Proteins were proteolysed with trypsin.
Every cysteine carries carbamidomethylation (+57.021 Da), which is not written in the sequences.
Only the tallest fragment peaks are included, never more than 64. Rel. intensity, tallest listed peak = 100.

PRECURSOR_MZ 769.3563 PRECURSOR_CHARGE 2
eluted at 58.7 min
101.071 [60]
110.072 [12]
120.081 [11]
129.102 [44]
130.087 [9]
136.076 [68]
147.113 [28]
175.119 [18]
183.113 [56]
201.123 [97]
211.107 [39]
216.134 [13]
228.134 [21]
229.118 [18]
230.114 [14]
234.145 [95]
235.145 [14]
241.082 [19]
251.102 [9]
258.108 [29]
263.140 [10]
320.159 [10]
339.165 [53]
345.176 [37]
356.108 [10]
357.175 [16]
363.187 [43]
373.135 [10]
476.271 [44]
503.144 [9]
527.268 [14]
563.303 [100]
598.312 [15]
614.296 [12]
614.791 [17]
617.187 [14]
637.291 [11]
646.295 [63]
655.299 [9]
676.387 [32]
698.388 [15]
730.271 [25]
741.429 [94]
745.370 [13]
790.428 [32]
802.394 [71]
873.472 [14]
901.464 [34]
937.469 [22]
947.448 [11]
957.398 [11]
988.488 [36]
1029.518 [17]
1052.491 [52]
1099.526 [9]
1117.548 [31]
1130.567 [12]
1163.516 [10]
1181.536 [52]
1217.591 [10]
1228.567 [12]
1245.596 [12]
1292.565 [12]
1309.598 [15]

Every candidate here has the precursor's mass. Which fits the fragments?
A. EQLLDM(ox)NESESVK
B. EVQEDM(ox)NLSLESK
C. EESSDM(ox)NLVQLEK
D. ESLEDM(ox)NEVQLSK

Best fit: B

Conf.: 99%
Peak identities: y5 at 563.303 | a2 at 201.123 | y2 at 234.145 | y11-H2O 2+ at 646.295 | immonium Q at 101.071 | b3-H2O at 339.165 | y9 at 1052.491 | y10 at 1181.536 | y4 at 476.271 | y1-H2O at 129.102 | y3 at 363.187 | b2-H2O at 211.107 | y3-H2O at 345.176 | y9-CH4SO at 988.488 | y6 at 676.387 | y7 at 790.428 | int. QE at 258.108 | y1 at 147.113 | b6-H2O at 730.271 | y8 at 937.469 | int. VQ at 228.134 | b2 at 229.118 | b3 at 357.175 | y11 at 1309.598 | y8-CH4SO at 873.472 | int. QE-CO at 230.114 | y2 iso1 at 235.145 | y2-H2O at 216.134 | y11-CH4SO at 1245.596 | y11-NH3 at 1292.565 | b8-H2O at 957.398 | y10-H2O at 1163.516 | int. QED at 373.135 | y1-NH3 at 130.087 | y11 2+ at 655.299